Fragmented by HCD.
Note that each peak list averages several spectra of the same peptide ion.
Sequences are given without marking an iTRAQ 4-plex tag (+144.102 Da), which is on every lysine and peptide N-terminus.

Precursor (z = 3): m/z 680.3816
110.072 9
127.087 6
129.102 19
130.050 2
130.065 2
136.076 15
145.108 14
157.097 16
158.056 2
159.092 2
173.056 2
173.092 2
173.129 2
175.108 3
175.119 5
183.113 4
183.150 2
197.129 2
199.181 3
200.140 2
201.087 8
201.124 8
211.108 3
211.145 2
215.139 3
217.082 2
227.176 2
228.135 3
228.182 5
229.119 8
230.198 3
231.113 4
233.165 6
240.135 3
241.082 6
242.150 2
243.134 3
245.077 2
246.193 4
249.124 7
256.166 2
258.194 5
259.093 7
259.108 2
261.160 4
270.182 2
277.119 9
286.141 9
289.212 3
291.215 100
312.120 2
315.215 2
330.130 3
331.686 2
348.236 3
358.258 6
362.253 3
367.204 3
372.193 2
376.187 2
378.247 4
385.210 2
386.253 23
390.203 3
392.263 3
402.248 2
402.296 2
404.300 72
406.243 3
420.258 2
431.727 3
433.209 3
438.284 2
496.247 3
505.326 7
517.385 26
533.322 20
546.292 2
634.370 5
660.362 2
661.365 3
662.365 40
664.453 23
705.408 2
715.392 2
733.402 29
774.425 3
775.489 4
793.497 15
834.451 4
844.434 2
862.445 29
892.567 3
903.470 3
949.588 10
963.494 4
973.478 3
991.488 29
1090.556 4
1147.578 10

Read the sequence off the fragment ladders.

The uncharged mass of the precursor at m/z 680.3816 (3+) is 2038.123 Da.

y series, read from the C-terminus, starting from water plus a proton (19.018):
y1 291.215: +272.197 = K(+144.10)
y2 404.300: +113.085 = L/I
y3 517.385: +113.085 = L/I
y4 664.453: +147.068 = F
y5 793.497: +129.044 = E
y6 892.567: +99.070 = V
y7 949.588: +57.021 = G
Interval from the last y ion to the full peptide (MH+): 1089.54 = a gap that this step does not resolve

Reading from the N-terminal end, the b series starts at a proton (1.007):
b1 258.194: +257.187 = L/I with the terminal +144.10
b2 315.215: +57.021 = G
b3 386.253: +71.038 = A
b4 533.322: +147.069 = F
b5 662.365: +129.043 = E
b6 733.402: +71.037 = A
b7 862.445: +129.043 = E
b8 991.488: +129.043 = E
b9 1090.556: +99.068 = V
b10 1147.578: +57.022 = G

IGAFEAEEVGVEFLLK, calculated mass 2038.123 Da, is the peptide that was matched. These steps cannot tell L from I.

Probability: 0.99
Assigned peaks:
129.102 → int. VG-CO
145.108 → cleaved tag
157.097 → int. VG
173.092 → int. EA-CO
199.181 → int. LL-CO
201.087 → int. EA
201.124 → int. EV-CO
211.108 → int. EV-H2O
227.176 → int. LL
229.119 → int. EV
230.198 → a1
233.165 → int. FL-CO
241.082 → int. EE-H2O
249.124 → int. FE-CO
256.166 → int. VGV
258.194 → b1
259.093 → int. EE
259.108 → int. FE-H2O
261.160 → int. FL
277.119 → int. FE
286.141 → int. EVG
291.215 → y1
312.120 → int. EAE-H2O
315.215 → b2
330.130 → int. EAE
358.258 → a3
372.193 → int. EFL-H2O
376.187 → int. VEF
385.210 → int. EVGV
386.253 → b3
390.203 → int. EFL
404.300 → y2
433.209 → int. GVEF
505.326 → a4
517.385 → y3
533.322 → b4
634.370 → a5
662.365 → b5
664.453 → y4
705.408 → a6
715.392 → b6-H2O
733.402 → b6
775.489 → y5-H2O
793.497 → y5
834.451 → a7
844.434 → b7-H2O
862.445 → b7
892.567 → y6
949.588 → y7
963.494 → a8
973.478 → b8-H2O
991.488 → b8
1090.556 → b9
1147.578 → b10